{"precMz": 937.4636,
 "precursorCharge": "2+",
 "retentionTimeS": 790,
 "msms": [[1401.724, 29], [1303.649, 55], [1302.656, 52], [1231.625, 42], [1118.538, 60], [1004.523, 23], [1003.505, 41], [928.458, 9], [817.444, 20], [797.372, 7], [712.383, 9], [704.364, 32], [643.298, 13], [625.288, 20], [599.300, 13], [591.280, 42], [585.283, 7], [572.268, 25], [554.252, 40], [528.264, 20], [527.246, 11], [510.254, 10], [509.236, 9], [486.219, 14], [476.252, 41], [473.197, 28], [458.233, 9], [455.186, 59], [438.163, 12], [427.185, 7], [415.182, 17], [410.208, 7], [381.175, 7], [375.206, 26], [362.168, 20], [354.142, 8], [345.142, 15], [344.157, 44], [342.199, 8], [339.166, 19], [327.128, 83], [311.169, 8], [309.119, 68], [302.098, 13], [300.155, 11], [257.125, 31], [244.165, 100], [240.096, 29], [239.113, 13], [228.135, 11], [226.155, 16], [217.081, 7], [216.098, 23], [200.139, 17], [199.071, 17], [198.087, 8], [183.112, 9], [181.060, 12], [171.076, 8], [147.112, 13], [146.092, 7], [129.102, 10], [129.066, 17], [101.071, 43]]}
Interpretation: ESQQVALDGELLDTMPK
Reliability: secure
Next best: nothing close
Formula: C79H132N20O30S
Precursor mass error: -0.7 ppm
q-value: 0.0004
Measured neutral mass: 1872.913 Da
Order taken from the database: E1-S2, G9-E10
Interpreted peaks:
immonium Q: 101.071
y1-H2O: 129.102
y1: 147.112
int(SQ-H2O): 198.087
b2-H2O: 199.071
int(QV-CO): 200.139
int(SQ): 216.098
b2: 217.081
y2-H2O: 226.155
int(QV): 228.135
y2: 244.165
int(QQ): 257.125
int(ALD): 300.155
int(DGE): 302.098
b3-H2O: 327.128
int(LLD): 342.199
int(SQQ): 344.157
b3: 345.142
y3: 375.206
int(LDGE): 415.182
b4-H2O: 455.186
b4: 473.197
y4: 476.252
b5-H2O: 554.252
b5: 572.268
y5: 591.280
b6-H2O: 625.288
b6: 643.298
y6: 704.364
y7: 817.444
prec-H2O²⁺: 928.458
y9: 1003.505
y10: 1118.538
y11: 1231.625
y12: 1302.656
y12 M+1: 1303.649
y13: 1401.724

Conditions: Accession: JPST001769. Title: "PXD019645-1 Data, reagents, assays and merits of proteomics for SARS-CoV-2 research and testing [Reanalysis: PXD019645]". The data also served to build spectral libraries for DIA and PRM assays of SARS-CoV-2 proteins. The protease used was trypsin. Data were collected on Orbitrap Fusion Lumos.